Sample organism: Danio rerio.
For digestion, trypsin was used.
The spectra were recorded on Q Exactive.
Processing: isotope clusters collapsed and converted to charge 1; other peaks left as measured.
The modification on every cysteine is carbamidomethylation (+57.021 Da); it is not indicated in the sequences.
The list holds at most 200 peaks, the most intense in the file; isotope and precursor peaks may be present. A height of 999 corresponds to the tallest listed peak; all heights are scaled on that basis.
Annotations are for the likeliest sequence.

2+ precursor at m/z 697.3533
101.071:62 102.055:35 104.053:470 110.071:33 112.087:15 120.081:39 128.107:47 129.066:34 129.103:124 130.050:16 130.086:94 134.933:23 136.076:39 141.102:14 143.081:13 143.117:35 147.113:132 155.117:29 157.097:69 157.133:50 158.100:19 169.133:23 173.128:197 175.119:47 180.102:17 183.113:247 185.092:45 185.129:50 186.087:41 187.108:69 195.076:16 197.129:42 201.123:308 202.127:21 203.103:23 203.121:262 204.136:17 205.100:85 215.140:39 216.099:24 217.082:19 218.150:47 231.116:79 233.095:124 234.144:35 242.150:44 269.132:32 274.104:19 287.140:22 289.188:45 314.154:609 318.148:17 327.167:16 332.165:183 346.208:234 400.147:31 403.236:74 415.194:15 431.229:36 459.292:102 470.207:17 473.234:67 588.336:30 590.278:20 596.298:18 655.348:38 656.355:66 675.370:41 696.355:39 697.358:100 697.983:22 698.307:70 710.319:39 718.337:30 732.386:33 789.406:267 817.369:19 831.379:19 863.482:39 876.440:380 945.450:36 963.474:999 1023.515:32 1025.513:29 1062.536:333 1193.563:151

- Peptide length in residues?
  The peptide is 15 residues long.

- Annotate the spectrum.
  y1 at 147.113 | y2 at 218.150 | y3 at 289.188 | y4 at 346.208 | y5 at 459.292 | y6 at 588.336 | y7 at 675.370 | y8 at 732.386 | y9 at 789.406 | y10 at 876.440 | y11 at 963.474 | y12 at 1062.536 | y13 at 1193.563 | b2 at 201.123 | b3 at 332.165 | b4 at 431.229 | y1-18 at 129.103 | y1-17 at 130.086 | y11-18 at 945.450 | y11-18^2 at 473.234 | b2-18 at 183.113 | b3-18 at 314.154 | a2 at 173.128 | a4 at 403.236 | internal-GA-28 at 101.071 | internal-GA at 129.066 | internal-AA at 143.081 | internal-VS at 187.108 | internal-MV-28 at 203.121 | internal-TM-28 at 205.100 | internal-SE at 217.082 | internal-MV at 231.116 | internal-TM at 233.095 | internal-IGA at 242.150 | internal-GSE at 274.104 | internal-MVS at 318.148 | Imm-E at 102.055 | Imm-M at 104.053 | b2 M+1 at 202.127

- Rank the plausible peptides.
  * VTMVSSGGSEIGAAK (confident, 99%)

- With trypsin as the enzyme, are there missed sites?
  None.